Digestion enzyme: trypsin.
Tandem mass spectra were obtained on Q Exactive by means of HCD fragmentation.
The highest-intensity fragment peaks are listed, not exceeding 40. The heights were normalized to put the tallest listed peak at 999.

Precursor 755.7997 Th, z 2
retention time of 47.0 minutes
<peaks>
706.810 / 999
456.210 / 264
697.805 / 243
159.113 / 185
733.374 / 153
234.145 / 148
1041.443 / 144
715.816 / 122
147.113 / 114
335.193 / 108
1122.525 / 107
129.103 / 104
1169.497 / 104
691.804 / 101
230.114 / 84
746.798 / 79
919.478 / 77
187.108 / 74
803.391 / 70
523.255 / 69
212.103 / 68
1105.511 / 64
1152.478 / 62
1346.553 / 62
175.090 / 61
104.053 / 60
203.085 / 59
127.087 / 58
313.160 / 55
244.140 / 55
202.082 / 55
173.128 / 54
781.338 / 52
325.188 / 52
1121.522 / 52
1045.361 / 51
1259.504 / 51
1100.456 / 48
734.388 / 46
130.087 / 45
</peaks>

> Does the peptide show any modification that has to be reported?
Yes, the peptide has phosphorylation on S3.

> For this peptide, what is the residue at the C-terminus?
Lysine, K.

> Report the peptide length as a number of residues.
Length: 13 residues.

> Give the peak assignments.
147.113 y1 +K | 234.145 y2 +S | 335.193 y3 +T | 523.255 y5 +GM | 781.338 y7 +EE | 1100.456 y10 +FGD | 244.140 b2 +RS | 1045.361 b9 | 129.103 y1-18 | 130.087 y1-17 | 313.160 b3-98 | 706.810 precursor-98^2 | 746.798 precursor-18^2 | 104.053 imm M

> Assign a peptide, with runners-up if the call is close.
RSS(ph)FGDEEGMTSK
Conf.: probable
Alternative assignments: RS(ph)SFGDEEGMTSK - outside chance

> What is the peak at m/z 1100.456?
The m/z 1100.456 peak is y10, meaning the last 10 residues (FGDEEGMTSK), charge 1+.